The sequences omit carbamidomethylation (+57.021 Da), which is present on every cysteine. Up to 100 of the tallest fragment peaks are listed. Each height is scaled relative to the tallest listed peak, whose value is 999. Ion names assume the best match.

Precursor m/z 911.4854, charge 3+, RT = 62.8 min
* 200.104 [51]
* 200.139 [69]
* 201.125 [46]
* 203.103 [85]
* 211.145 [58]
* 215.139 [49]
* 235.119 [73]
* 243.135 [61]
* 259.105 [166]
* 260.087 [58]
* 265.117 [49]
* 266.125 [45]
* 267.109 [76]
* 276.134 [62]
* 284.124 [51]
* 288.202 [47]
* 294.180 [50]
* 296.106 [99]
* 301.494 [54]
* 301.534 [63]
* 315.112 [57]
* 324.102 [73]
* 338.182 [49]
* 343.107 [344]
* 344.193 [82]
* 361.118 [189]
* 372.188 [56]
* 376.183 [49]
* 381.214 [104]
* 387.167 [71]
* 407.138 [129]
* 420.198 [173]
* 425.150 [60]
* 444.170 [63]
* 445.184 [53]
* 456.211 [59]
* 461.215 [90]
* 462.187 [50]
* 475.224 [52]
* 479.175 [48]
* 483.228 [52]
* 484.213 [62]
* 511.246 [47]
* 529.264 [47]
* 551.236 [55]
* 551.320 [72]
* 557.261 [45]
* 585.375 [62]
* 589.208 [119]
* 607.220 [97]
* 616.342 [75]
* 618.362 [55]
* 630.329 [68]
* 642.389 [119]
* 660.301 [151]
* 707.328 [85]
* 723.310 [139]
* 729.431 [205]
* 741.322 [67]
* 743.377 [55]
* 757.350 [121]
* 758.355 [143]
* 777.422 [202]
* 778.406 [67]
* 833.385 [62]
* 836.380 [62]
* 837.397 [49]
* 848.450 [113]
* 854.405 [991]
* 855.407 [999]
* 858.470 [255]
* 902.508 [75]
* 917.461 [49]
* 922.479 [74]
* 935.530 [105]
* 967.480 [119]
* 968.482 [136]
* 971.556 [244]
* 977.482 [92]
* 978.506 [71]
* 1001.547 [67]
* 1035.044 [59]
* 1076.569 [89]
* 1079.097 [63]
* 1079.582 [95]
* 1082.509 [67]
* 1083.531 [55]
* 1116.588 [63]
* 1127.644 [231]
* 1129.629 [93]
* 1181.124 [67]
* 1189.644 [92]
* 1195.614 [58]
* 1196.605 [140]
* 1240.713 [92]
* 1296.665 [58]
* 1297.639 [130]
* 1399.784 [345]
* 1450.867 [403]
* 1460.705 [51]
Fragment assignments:
mz,ion
203.103,b2
288.202,y2
444.170,b5-H2O
462.187,b5
557.261,b6-H2O
585.375,y5
642.389,y6
729.431,y7
858.470,y8
935.530,y18²⁺
971.556,y9
1079.097,y21²⁺
1127.644,y11
1240.713,y12
1450.867,y14
Matches:
  TTSGDIGVMPGHQPLLGVLESGPVTIR via the M+1 peak: 55%
  TTSGDIGVMPGHQ[+0.9840]PLLGVLESGPVTIR: 20%
  anything else: 25%
The extra dalton could be deamidation or an isotope peak.
Neutral mass: 2731.434 Da (M+1 peak)

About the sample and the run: The sample was obtained from Streptomyces peucetius subsp. caesius. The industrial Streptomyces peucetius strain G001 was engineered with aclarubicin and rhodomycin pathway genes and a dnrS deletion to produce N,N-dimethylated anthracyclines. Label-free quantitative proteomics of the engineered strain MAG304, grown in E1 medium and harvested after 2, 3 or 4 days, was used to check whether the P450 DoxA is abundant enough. Cleavage enzyme: trypsin. Peptides were fragmented with HCD and the spectra were recorded on Q Exactive HF.